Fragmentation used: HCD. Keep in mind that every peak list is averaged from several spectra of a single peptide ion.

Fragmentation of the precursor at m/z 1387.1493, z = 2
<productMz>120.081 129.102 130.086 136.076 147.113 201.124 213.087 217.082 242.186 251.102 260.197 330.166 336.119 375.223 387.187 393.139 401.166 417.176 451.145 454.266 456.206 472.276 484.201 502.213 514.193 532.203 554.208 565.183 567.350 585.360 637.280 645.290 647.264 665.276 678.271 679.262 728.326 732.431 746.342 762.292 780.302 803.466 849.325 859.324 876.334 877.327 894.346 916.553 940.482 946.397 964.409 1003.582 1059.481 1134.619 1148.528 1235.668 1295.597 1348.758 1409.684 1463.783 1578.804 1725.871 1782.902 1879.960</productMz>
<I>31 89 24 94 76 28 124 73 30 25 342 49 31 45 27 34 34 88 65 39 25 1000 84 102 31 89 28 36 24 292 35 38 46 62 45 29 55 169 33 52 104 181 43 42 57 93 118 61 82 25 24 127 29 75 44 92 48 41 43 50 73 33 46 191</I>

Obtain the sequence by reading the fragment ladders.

Given a precursor m/z of 1387.1493 and a charge of 2+, the neutral mass equals 2772.284 Da.

Stepping through the y ions from the C-terminus, beginning from water plus a proton (19.018):
y1 147.113: +128.095 = K
y2 260.197: +113.084 = L/I
y3 375.223: +115.026 = D
y4 472.276: +97.053 = P
y5 585.360: +113.084 = L/I
y6 732.431: +147.071 = F
y7 803.466: +71.035 = A
y8 916.553: +113.087 = L/I
y9 1003.582: +87.029 = S
y10 1134.619: +131.037 = M
y11 1235.668: +101.049 = T
y12 1348.758: +113.090 = L/I
y13 1463.783: +115.025 = D
y14 1578.804: +115.021 = D
y15 1725.871: +147.067 = F
y16 1782.902: +57.031 = G
y17 1879.960: +97.058 = P
Beyond the last y ion, up to the whole peptide (MH+): 893.33 = residues left unassigned

Series: b; read from: N-terminus; start: a proton (1.007):
b2 217.082: +216.075 = a gap that may be C + L/I, or D + T, or E + S (this step gives no order)
b3 330.166: +113.084 = L/I
b4 387.187: +57.021 = G
b5 502.213: +115.026 = D
b6 665.276: +163.063 = Y
b7 780.302: +115.026 = D
b8 894.346: +114.044 = N

These steps get as far as [216.075 Da]LGDYDNPGFDDLTMSLAFLPDLK, leaving the gaps open. Leu and Ile weigh the same, so both are written L.

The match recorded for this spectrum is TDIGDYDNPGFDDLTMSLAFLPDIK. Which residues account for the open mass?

The gap of 216.075 is TD, calculated 216.075.
Peptide mass: 2772.284 Da (calculated).

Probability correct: 0.99
Assignments: 120.08 is immonium F, 129.10 is y1-H2O, 130.09 is y1-NH3, 136.08 is immonium Y, 147.11 is y1, 201.12 is internal SL, 213.09 is internal PD, 217.08 is b2, 242.19 is y2-H2O, 260.20 is y2, 330.17 is b3, 336.12 is internal GDY, 375.22 is y3, 387.19 is b4, 393.14 is internal YDN, 401.17 is internal DIGD, 417.18 is internal PGFD, 451.15 is internal GDYD, 454.27 is y4-H2O, 472.28 is y4, 484.20 is b5-H2O, 502.21 is b5, 532.20 is internal PGFDD, 567.35 is y5-H2O, 585.36 is y5, 637.28 is a6, 645.29 is internal PGFDDL, 647.26 is b6-H2O, 665.28 is b6, 732.43 is y6, 762.29 is b7-H2O, 780.30 is b7, 803.47 is y7, 876.33 is b8-H2O, 877.33 is b8-NH3, 894.35 is b8, 916.55 is y8, 940.48 is y17 2+, 1003.58 is y9, 1134.62 is y10, 1235.67 is y11, 1348.76 is y12, 1463.78 is y13, 1578.80 is y14, 1725.87 is y15, 1782.90 is y16, 1879.96 is y17